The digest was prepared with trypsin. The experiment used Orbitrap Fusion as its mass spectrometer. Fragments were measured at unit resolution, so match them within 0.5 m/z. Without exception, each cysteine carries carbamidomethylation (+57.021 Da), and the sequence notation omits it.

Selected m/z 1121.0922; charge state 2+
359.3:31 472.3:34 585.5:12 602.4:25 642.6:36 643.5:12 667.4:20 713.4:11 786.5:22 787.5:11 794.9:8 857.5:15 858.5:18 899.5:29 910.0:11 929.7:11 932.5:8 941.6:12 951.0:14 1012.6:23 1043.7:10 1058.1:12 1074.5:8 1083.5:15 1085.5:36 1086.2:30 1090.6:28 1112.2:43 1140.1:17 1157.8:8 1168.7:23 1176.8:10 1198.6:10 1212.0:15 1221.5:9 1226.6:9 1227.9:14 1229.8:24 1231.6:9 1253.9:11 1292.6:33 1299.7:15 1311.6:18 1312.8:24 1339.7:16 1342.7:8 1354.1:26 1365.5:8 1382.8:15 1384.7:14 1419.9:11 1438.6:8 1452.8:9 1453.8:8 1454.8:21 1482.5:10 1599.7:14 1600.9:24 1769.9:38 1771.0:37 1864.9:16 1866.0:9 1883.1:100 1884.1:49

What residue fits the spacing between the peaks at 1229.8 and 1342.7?
Delta = 112.9; match: leucine or isoleucine (L/I) (residue mass 113.1).

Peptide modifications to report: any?
The answer is no.

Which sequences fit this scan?
- DALGDGMEILTLLDAAGLIPSR (prob. 99%)

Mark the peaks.
1883.1 b19
1884.1 b19 13C
1112.2 precursor-H2O++
1769.9 y17 or b18
642.6 y6
472.3 y4 or b5
359.3 y3
899.5 y9
1229.8 b12
1012.6 y10
1339.7 y13
1864.9 b19-H2O
1599.7 b16
643.5 y6 13C
585.5 y5
713.4 y7
1226.6 y12
1866.0 b19-H2O 13C
1452.8 y14
1453.8 y14 13C
1342.7 b13

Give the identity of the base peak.
Peak at m/z 1883.1, assigned b19: the first 19 residues (DALGDGMEILTLLDAAGLI), charge 1+.

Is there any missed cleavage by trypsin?
No site was missed.

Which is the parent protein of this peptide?
Tyrosine--tRNA ligase (tyrS, A0ABT5USK4), residues 336 to 357.

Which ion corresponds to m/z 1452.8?
The peak at m/z 1452.8 is assigned to y14, which represents the last 14 residues (ILTLLDAAGLIPSR), charge 1+.